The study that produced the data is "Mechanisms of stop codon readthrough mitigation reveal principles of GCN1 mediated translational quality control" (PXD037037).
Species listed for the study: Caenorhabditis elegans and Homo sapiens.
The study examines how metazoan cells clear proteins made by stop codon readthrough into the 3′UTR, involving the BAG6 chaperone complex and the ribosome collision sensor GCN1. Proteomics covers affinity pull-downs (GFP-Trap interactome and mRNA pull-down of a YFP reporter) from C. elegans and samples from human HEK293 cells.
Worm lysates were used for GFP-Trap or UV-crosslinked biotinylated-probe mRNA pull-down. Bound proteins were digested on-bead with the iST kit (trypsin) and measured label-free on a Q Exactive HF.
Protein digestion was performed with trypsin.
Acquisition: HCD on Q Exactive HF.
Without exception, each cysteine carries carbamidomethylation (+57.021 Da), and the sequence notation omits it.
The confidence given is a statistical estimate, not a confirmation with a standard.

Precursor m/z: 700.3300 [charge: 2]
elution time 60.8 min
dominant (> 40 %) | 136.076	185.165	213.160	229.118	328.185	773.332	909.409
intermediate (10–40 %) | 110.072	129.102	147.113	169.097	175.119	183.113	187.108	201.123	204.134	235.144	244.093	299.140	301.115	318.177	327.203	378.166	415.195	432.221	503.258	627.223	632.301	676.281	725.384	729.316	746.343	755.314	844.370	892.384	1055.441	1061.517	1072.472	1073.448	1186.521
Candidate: IDVYYNEANNGK
Match probability: 99%
Mods: none; Elemental formula: C61H90N16O22; Precursor mass error: +2.8 ppm; Measured neutral mass: 1398.645 Da; Residues whose order the peaks leave open: I1-D2
What each peak is: 129.102 [y1-H2O], 136.076 [Y immonium], 147.113 [y1], 187.108 [y2-NH3], 201.123 [a2], 204.134 [y2], 229.118 [b2], 244.093 [internal-NE], 318.177 [y3], 328.185 [b3], 378.166 [internal-DVY], 415.195 [y4-NH3], 432.221 [y4], 503.258 [y5], 632.301 [y6], 729.316 [y7-NH3], 746.343 [y7], 892.384 [y8-NH3], 909.409 [y8], 1055.441 [y9-NH3], 1072.472 [y9]